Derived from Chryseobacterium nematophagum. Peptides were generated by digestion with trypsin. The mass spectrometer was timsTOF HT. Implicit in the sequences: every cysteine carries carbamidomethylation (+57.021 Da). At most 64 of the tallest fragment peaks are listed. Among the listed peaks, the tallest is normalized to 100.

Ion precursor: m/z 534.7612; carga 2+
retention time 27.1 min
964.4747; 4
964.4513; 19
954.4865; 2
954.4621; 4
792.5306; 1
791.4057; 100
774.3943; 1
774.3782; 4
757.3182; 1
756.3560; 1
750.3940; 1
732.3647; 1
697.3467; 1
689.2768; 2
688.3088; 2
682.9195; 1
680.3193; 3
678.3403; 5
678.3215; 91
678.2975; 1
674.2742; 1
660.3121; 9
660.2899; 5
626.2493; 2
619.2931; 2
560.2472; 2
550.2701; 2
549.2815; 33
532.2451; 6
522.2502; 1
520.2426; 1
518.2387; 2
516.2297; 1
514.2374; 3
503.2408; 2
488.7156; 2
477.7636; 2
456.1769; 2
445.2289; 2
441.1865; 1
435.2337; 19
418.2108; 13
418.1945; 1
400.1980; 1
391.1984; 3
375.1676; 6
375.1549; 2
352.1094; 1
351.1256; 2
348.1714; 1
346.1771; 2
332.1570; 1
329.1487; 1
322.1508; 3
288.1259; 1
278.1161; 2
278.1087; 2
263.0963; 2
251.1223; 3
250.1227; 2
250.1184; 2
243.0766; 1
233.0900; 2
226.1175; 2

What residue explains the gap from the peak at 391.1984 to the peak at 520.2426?
Gap 129.0442: glutamate (E), residue mass 129.0426.

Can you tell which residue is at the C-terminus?
R (arginine).

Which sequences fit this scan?
NYIENPYR (prob. 99%)

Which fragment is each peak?
- 435.2337: y3 +PYR
- 549.2815: y4 +N
- 678.3215: y5 +E
- 791.4057: y6 +I
- 954.4621: y7 +Y
- 278.1161: b2 +NY
- 391.1984: b3 +I
- 520.2426: b4 +E
- 418.2108: y3-NH3
- 532.2451: y4-NH3
- 660.3121: y5-H2O
- 774.3782: y6-NH3
- 250.1184: a2
- 375.1676: int. NPY